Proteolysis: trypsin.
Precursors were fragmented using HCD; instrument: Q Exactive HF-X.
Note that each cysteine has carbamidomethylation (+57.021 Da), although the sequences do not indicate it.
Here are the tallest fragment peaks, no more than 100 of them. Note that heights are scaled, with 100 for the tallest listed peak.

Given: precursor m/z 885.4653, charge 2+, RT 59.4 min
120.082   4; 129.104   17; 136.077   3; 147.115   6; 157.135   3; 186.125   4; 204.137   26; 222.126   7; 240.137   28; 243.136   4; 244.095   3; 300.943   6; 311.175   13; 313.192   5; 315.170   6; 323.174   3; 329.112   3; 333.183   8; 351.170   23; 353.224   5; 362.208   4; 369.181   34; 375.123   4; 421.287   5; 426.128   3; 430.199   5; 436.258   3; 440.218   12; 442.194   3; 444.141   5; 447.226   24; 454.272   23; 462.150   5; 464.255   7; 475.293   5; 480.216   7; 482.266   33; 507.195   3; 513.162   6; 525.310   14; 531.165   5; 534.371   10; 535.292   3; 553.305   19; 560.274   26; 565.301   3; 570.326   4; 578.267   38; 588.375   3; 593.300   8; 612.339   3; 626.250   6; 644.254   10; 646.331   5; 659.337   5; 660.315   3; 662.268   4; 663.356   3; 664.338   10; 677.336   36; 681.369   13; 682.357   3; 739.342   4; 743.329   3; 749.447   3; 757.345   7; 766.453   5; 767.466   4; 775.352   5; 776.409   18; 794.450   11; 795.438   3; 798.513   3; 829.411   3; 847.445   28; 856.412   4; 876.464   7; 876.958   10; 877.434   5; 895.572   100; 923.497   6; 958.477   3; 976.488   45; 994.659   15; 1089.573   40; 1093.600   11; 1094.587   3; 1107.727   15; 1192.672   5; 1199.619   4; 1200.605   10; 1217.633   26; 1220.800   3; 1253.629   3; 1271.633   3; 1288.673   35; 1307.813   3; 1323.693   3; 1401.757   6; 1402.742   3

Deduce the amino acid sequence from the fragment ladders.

The precursor has m/z 885.4653 and charge 2+, which gives a neutral mass of 1768.916 Da.

In the y series, reading runs from the C-terminus and begins at water plus a proton (19.018):
y1 147.115: +128.097 = K
y2 204.137: +57.022 = G
y3 333.183: +129.046 = E
y4 447.226: +114.043 = N
y5 578.267: +131.041 = M
y6 677.336: +99.069 = V
y7 776.409: +99.073 = V
y8 847.445: +71.036 = A
y9 976.488: +129.043 = E
y10 1089.573: +113.085 = L/I
y11 1217.633: +128.060 = Q
y12 1288.673: +71.040 = A
y13 1401.757: +113.084 = L/I
The whole peptide (MH+) lies 368.17 above the last y ion, matching an unresolved gap

The b ladder begins at 1.007 (a proton) and is read from the N-terminus:
b 240.137: +239.130 = an unresolved gap
b 369.181: +129.044 = E
b 482.266: +113.085 = L/I
b 553.305: +71.039 = A
b 681.369: +128.064 = Q
b 794.450: +113.081 = L/I
b 923.497: +129.047 = E
b 1093.600: +170.103 = a gap consistent with A + V, or G + L/I
b 1192.672: +99.072 = V

Combined: <239.130>ELAQLEAVVMNEGK. These steps give only the mass of each gap. Any L could be I.

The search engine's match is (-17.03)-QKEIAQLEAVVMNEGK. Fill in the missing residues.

(-17.03)-QK accounts for the 239.130 gap (calc. 239.127).
Calculated mass 1768.903 Da; observed 1768.916 Da.

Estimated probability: 90%
Peak identities: {"y1": 147.115, "y2": 204.137, "y3": 333.183, "y4": 447.226, "y5": 578.267, "y6": 677.336, "y7": 776.409, "y8": 847.445, "y9": 976.488, "y10": 1089.573, "y11": 1217.633, "y12": 1288.673, "y13": 1401.757, "b2": 240.137, "b3": 369.181, "b4": 482.266, "b5": 553.305, "b6": 681.369, "b7": 794.450, "b8": 923.497, "b10": 1093.600, "b11": 1192.672, "y1-H2O": 129.104, "y2-H2O": 186.125, "y3-H2O": 315.170, "y4-NH3": 430.199, "y6-NH3": 660.315, "y9-H2O": 958.477, "y11-H2O": 1199.619, "y11-NH3": 1200.605, "b2-H2O": 222.126, "b3-H2O": 351.170, "b4-H2O": 464.255, "b5-H2O": 535.292, "b6-H2O": 663.356, "b6-NH3": 664.338, "a4": 454.272, "a5": 525.310, "a7": 766.453, "prec-H2O^2": 876.464, "prec-NH3^2": 876.958, "internal EI": 243.136, "internal NE": 244.095, "internal IAQ": 313.192}